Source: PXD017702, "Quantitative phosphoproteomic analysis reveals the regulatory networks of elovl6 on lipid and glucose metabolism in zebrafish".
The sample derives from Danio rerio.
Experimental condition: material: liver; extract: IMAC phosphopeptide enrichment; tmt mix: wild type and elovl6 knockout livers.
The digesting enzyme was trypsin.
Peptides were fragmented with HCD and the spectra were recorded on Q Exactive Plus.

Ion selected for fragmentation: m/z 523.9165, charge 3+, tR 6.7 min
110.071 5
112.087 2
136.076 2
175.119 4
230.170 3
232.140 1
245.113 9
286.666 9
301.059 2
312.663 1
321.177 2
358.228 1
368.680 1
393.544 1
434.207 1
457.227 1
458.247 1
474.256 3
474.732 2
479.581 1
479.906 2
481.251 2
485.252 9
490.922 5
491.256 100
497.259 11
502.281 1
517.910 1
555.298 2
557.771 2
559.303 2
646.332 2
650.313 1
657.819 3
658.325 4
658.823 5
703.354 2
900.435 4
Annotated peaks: 175.119 is y1 +R; 232.140 is y2 +G; 286.666 is y5++ +PSR; 358.228 is b1 +(+229.16)-Q; 502.281 is b3 +GS; 559.303 is b4 +G; 646.332 is b5 +S; 703.354 is b6 +G; 458.247 is y4-NH3; 555.298 is y5-NH3; 321.177 is y6-H3PO4++; 557.771 is y12-H3PO4++; 485.252 is b3-NH3; 900.435 is b8-H3PO4; 491.256 is precursor-H3PO4+++; 517.910 is precursor-H2O+++; 112.087 is R-NH3 immonium; 230.170 is cleaved tag
Best match: (+229.16)-QGSGSGQS(+79.97)PSRGR - 0.99
Elemental formula: C55[13C]4H102N22[15N]O25P; Theoretical neutral mass: 1568.7259 Da; Error: +1.1 ppm; Bond coverage: 8 of 12; Protein: Hornerin (HRNR, Q86YZ3); Species: Homo sapiens; Neutral mass: 1568.728 Da